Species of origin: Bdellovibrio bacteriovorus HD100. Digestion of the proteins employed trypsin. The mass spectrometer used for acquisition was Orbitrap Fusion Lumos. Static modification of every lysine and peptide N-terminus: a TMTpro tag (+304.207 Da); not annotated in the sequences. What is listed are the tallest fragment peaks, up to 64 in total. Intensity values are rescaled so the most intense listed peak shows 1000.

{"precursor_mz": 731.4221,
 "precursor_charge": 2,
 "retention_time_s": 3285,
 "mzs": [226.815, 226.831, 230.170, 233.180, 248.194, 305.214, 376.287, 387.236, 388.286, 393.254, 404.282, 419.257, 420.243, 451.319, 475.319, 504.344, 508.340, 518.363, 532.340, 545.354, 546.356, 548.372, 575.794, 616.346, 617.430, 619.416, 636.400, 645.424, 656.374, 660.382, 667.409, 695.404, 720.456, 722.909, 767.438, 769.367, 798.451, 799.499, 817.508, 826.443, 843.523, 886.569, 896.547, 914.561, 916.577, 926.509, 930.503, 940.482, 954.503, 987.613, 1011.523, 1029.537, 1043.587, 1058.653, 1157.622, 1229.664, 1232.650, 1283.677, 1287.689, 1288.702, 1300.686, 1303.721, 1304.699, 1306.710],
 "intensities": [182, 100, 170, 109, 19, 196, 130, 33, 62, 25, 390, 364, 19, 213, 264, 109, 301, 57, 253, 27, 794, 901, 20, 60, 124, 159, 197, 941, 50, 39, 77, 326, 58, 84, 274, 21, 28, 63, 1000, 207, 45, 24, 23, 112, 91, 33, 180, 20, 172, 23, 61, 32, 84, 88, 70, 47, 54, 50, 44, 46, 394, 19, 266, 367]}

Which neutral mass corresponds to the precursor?
Computed: 1460.830 Da. Method: (m/z − 1.00728) × 2.

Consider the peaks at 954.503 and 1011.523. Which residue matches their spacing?
A gap of 57.020 fits glycine (G), residue mass 57.021.

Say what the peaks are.
y1 451.32, y2 508.34, y3 636.40, y4 767.44, y5 930.50, y6 1043.59, b1 419.26, b2 532.34, b3 695.40, b4 826.44, b5 954.50, b6 1011.52, a2 504.34, a3 667.41, a4 798.45, a5 926.51, p-NH3^2 722.91, cleaved tag 305.21

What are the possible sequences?
NLYMQGK - 99%
Likely co-fragmented peptide: VAAVPTAPK [z=2] - b2 475.32, b3 546.36, y2 548.37, b4 645.42, y4 720.46, y5 817.51, b6 843.52, b7 914.56, y6 916.58, y7 987.61, y8 1058.65